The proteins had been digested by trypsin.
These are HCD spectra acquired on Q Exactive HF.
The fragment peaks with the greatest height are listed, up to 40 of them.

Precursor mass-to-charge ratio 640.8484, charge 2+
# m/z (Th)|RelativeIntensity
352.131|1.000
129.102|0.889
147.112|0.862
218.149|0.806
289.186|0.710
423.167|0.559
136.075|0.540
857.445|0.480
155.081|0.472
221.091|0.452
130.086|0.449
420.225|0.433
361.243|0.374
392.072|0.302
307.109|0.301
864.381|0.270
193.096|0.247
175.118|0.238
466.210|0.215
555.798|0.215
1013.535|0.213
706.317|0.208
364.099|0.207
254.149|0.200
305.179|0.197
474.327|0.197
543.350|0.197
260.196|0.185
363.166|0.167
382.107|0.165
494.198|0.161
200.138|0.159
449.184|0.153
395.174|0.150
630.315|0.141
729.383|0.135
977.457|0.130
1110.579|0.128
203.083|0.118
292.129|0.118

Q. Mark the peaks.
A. 175.118: y1 +R, 630.315: y5, 729.383: y6 +V, 857.445: y8 +GA, 1013.535: y10 +GV, 1110.579: y11 +P, 555.798: y11 2+, 420.225: y8-H2O 2+

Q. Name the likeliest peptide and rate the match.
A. VAPGVGAVEQTPR (confidence 99%)

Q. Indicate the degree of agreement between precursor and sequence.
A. The calculated m/z is 640.8515, so the error is -4.8 ppm.